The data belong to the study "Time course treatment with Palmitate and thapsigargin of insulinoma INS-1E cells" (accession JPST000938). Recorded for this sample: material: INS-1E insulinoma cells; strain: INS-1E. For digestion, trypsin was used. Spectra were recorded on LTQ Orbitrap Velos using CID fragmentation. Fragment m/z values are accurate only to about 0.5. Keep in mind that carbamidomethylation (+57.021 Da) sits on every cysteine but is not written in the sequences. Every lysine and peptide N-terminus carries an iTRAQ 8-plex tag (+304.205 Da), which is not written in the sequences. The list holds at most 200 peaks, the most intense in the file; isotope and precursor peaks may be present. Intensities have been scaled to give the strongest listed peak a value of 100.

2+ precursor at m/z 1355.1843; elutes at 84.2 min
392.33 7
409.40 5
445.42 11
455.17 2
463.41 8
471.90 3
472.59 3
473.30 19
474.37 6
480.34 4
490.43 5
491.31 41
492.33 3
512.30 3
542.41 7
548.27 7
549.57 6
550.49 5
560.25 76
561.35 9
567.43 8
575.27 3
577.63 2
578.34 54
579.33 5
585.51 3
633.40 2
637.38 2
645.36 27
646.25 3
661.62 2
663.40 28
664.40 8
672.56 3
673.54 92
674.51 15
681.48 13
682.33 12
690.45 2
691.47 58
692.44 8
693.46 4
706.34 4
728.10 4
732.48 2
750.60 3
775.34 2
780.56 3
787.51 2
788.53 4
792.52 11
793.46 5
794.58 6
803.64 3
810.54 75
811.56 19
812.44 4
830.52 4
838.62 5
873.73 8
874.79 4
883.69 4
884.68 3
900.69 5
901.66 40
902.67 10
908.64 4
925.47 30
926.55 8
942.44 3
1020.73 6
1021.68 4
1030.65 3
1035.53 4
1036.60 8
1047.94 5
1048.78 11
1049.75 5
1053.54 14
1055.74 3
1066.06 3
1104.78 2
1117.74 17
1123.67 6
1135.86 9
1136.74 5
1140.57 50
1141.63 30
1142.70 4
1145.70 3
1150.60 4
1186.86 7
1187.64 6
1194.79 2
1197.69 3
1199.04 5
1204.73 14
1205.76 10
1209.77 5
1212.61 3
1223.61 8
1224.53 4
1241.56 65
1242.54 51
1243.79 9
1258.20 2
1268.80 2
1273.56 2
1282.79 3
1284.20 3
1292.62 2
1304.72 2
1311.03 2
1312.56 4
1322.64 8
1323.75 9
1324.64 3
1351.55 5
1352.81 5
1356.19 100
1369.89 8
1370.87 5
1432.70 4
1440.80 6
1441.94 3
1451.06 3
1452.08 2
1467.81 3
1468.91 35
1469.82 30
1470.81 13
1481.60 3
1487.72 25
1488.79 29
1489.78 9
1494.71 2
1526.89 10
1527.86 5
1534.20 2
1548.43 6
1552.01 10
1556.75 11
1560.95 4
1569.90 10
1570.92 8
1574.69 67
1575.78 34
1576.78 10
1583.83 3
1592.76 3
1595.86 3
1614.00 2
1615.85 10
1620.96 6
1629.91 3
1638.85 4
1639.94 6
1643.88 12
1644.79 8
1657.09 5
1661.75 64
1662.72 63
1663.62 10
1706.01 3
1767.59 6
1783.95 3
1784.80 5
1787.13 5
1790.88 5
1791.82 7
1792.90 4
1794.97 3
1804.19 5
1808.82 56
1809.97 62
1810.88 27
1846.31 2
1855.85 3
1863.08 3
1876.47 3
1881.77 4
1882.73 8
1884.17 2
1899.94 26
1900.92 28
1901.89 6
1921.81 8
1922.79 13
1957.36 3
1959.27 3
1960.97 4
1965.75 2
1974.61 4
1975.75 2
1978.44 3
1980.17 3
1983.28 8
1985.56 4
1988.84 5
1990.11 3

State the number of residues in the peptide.
Its length is 22 residues.

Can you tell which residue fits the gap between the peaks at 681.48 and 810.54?
The step is 129.06; glutamate (E) has residue mass 129.04 and matches it.

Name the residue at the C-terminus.
Residue: arginine (R).

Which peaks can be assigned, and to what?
{"480.34": "y4", "567.43": "y5 +S", "681.48": "y6 +N", "810.54": "y7 +E", "925.47": "y8 +D", "1053.54": "y9 +Q", "1140.57": "y10 +S", "1241.56": "y11 +T", "1487.72": "y13 +FV", "1574.69": "y14 +S", "1661.75": "y15 +S", "1808.82": "y16 +F", "1921.81": "y17 +I", "392.33": "b1 +S", "491.31": "b2 +V", "578.34": "b3 +S", "691.47": "b4 +L", "788.53": "b5 +P", "901.66": "b6 +I", "1048.78": "b7 +F", "1135.86": "b8 +S", "1369.89": "b10 +SF", "1468.91": "b11 +V", "1569.90": "b12 +T", "1657.09": "b13 +S", "1899.94": "b15 +QD", "1223.61": "y11-H2O", "1322.64": "y12-H2O", "1556.75": "y14-H2O", "1790.88": "y16-H2O", "1791.82": "y16-NH3", "473.30": "b2-H2O", "673.54": "b4-H2O", "1030.65": "b7-H2O", "1117.74": "b8-H2O", "1204.73": "b9-H2O", "1638.85": "b13-H2O", "463.41": "a2", "1020.73": "a7", "1194.79": "a9", "663.40": "a4 or y6-H2O", "474.37": "b2-H2O+i", "492.33": "b2+i", "579.33": "b3+i", "674.51": "b4-H2O+i", "692.44": "b4+i", "811.56": "y7+i", "902.67": "b6+i", "926.55": "y8+i", "1049.75": "b7+i", "1136.74": "b8+i", "1141.63": "y10+i", "1205.76": "b9-H2O+i", "1242.54": "y11+i", "1370.87": "b10+i", "1469.82": "b11+i", "1488.79": "y13+i", "1570.92": "b12+i", "1575.78": "y14+i", "1662.72": "y15+i", "1792.90": "y16-NH3+i", "1809.97": "y16+i", "1900.92": "b15+i"}

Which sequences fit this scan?
#1 SVSLPIFSSFVTSQDENSASFR [99%]